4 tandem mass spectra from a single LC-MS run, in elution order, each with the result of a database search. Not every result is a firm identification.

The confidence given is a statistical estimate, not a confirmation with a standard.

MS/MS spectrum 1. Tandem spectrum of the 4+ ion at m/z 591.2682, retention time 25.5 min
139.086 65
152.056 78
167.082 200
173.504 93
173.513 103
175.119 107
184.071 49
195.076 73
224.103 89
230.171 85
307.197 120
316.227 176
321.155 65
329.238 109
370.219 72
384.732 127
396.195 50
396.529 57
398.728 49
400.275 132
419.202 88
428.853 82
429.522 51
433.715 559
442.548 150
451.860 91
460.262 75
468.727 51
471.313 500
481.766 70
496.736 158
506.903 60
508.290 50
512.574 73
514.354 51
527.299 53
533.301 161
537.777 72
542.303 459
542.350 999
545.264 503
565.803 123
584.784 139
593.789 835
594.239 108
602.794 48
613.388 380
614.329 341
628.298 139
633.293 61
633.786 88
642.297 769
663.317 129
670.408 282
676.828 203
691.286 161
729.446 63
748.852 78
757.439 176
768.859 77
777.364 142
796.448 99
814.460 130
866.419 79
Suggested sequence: [TMT6plex]-VAAAAGSGPS[Phospho]PPGS[Phospho]PGHDRER
Estimated confidence: 98%
Not ruled out: -
Calculated mass: 2361.0467 Da
Residues the ladder does not order: P9-S10, P11-S14, P15-D18, R19-E20
Peak labels: b4 (542.350); y11-H3PO4 2+ (593.789); y7 2+ (433.715); y10-H3PO4 2+ (545.264); b3 (471.313); b5 (613.388); b6 (670.408); b7 (757.439); y9-H3PO4 2+ (496.736); b2 (400.275); b8 (814.460); b1 (329.238); y1 (175.119); b8-H2O (796.448); cleaved tag (230.171); y11 3+ (428.853); y7 (866.419); y3 (460.262); a7 (729.446); a4 (514.354)

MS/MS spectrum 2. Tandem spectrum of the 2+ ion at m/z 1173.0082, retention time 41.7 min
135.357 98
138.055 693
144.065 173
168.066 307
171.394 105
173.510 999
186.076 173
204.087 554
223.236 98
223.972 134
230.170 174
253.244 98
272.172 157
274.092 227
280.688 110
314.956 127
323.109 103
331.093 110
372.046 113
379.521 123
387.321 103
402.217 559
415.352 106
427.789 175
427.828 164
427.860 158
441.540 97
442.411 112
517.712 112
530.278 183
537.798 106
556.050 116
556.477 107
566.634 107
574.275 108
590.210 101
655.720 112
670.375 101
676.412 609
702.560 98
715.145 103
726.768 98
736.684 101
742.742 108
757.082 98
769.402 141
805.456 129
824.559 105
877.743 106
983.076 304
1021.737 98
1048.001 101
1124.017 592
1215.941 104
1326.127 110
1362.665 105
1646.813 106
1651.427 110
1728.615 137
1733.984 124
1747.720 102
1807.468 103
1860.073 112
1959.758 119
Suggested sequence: [TMT6plex]-GDQPAAS[Phospho]GDSDDDEPPPLPR
Estimated confidence: 60%
Not ruled out: [TMT6plex]-GDQPAASGDS[Phospho]DDDEPPPLPR, probability 30%
Too few site-determining ions to place the modification firmly.
Peak labels, taking the likeliest candidate: y6 (676.412); p-H3PO4 2+ (1124.017); b2 (402.217); b3 (530.278); cleaved tag (230.170); y2 (272.172); b6 (769.402); y7 (805.456)

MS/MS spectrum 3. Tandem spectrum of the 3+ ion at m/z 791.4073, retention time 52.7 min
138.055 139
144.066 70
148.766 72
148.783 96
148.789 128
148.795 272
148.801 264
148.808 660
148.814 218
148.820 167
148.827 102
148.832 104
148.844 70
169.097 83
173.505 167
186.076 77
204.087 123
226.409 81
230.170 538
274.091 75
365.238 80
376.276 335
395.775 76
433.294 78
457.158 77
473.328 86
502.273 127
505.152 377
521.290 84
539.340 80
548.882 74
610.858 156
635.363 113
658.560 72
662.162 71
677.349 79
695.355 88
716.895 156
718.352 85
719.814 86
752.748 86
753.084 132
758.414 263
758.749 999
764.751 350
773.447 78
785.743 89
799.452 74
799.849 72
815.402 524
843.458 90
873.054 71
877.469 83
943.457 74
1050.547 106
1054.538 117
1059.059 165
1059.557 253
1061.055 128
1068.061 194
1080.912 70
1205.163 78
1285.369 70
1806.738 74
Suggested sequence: [TMT6plex]-YQSSPAK[TMT6plex]PDS[Phospho]SFYK[TMT6plex]
Estimated confidence: 85%
Not ruled out: [TMT6plex]-YQSSPAK[TMT6plex]PDSS[Phospho]FYK[TMT6plex], probability 10%
Too few site-determining ions to place the modification firmly.
Calculated mass: 2371.2070 Da
Residues the ladder does not order: Y1-Q2, P5-K7, P8-D9, S11-F12
Peak labels, taking the likeliest candidate: p-H3PO4 3+ (758.749); cleaved tag (230.170); y1 (376.276); b7 2+ (610.858); b9 2+ (716.895); y7-H3PO4 (1054.538); p-NH3 3+ (785.743); b4 (695.355); b2 (521.290); y12-H3PO4 2+ (877.469); y2 (539.340); a1 (365.238); b4-H2O (677.349); y4 (773.447)

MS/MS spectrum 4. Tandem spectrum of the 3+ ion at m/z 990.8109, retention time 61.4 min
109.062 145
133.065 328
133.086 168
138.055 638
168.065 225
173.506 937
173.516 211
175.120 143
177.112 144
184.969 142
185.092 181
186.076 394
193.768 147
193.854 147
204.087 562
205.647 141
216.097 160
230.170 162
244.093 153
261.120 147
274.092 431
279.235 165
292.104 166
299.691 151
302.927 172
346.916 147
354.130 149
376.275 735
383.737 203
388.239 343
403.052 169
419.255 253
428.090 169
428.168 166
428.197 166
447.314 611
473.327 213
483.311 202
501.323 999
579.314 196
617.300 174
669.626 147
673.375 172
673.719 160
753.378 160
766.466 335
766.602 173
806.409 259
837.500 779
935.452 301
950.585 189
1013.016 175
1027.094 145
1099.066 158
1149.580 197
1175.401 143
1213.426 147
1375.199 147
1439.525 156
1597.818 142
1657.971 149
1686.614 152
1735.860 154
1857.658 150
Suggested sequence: [TMT6plex]-GTLPPAALES[Phospho]SDSANTTIEDEDAK[TMT6plex]
Estimated confidence: 45%
Not ruled out: [TMT6plex]-GTLPPAALESS[Phospho]DSANTTIEDEDAK[TMT6plex], probability 20%; [TMT6plex]-GTLPPAALESSDS[Phospho]ANTTIEDEDAK[TMT6plex], probability 15%; [TMT6plex]-GTLPPAALESSDSANT[Phospho]TIEDEDAK[TMT6plex], probability 5%
Too few site-determining ions to place the modification firmly.
Peak labels, taking the likeliest candidate: b3 (501.323); b7 (837.500); y1 (376.275); y2 (447.314); b2 (388.239); b6 (766.466); y6 (935.452); y5 (806.409); a3 (473.327); b3-H2O (483.311); y8 (1149.580); PPAALE internal (579.314); b8 (950.585); y9-NH3 2+ (617.300); y4-H2O (673.375); cleaved tag (230.170)

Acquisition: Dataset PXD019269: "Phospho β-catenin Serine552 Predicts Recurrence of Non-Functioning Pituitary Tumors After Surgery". The sample derives from Homo sapiens. Experimental condition: material: pituitary tumour tissue; clinical group: non-functioning pituitary tumour; extract: TiO2 phosphopeptide enrichment; tmt channels: non-invasive/non-recurrent (126), invasive (127, 129), recurrent (130); fraction: bRPLC fraction 8. Proteins were digested with trypsin. Fragmentation: HCD; instrument: LTQ Orbitrap.